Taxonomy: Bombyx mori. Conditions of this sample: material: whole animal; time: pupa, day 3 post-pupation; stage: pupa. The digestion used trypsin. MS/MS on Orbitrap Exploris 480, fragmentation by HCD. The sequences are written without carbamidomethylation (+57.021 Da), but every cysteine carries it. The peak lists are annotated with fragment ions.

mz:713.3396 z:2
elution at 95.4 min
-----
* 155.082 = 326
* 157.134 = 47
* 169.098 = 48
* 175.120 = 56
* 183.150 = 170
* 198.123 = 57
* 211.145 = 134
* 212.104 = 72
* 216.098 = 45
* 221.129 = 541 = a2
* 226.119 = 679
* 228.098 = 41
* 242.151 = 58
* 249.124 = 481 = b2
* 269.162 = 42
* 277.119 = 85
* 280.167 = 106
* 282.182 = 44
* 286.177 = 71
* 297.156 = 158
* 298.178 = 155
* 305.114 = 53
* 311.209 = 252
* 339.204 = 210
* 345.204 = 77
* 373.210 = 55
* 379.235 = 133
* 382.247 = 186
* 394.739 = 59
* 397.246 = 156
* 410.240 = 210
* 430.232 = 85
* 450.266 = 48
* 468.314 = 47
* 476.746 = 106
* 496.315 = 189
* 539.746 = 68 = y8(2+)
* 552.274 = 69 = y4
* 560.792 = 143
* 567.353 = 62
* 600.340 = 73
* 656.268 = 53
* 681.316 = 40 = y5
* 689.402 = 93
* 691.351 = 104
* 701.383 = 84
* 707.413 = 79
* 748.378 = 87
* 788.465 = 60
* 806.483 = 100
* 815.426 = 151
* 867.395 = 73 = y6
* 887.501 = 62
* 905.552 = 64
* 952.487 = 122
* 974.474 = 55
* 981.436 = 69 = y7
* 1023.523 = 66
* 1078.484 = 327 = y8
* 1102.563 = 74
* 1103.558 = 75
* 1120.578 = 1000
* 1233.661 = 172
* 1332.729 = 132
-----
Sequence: TFVPNWEEFEK
Certainty: 99%
Formula: C68H92N14O20
Calculated mass: 1424.6612 Da
Precursor error: +2.4 ppm
Backbone bonds with an ion: 6 of 10
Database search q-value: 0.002
Protein: Signal recognition particle 9 kDa protein (SRP9, Q0N2S0)
Species: Bombyx mori
Measured neutral mass: 1424.665 Da